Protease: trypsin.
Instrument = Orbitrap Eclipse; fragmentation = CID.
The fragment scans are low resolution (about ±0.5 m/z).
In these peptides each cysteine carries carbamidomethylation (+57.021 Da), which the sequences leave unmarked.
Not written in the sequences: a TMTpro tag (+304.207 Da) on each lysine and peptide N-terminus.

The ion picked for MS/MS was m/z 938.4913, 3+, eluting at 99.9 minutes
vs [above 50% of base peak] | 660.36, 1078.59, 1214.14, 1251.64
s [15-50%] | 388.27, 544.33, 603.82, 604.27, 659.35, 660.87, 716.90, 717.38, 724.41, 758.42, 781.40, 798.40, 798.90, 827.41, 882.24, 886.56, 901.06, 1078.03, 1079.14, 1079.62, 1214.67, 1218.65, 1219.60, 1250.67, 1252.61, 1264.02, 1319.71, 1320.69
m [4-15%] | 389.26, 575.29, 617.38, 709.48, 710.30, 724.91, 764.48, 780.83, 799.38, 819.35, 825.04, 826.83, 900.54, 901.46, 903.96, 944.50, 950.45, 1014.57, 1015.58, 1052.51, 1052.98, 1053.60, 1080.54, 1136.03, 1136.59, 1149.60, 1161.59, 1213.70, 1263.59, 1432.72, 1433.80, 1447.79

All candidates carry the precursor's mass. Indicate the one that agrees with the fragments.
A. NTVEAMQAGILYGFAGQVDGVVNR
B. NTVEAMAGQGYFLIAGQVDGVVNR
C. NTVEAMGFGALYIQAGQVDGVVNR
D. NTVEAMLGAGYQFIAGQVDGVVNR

A, sequence NTVEAMQAGILYGFAGQVDGVVNR.

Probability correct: 0.99
Explained peaks:
y3 388.27
y3+i 389.26
y5 544.33
y6 659.35
b10²⁺ 660.36
y7 758.42
b12²⁺ 798.40
b5 819.35
b13²⁺ 827.41
y8 886.56
b14²⁺ 900.54
b6 950.45
y10 1014.57
b18²⁺ 1078.03
b7 1078.59
b8 1149.60
y11 1161.59
b21²⁺ 1213.70
y12 1218.65
y12+i 1219.60
b10 1319.71
b10+i 1320.69
b11 1432.72
b11+i 1433.80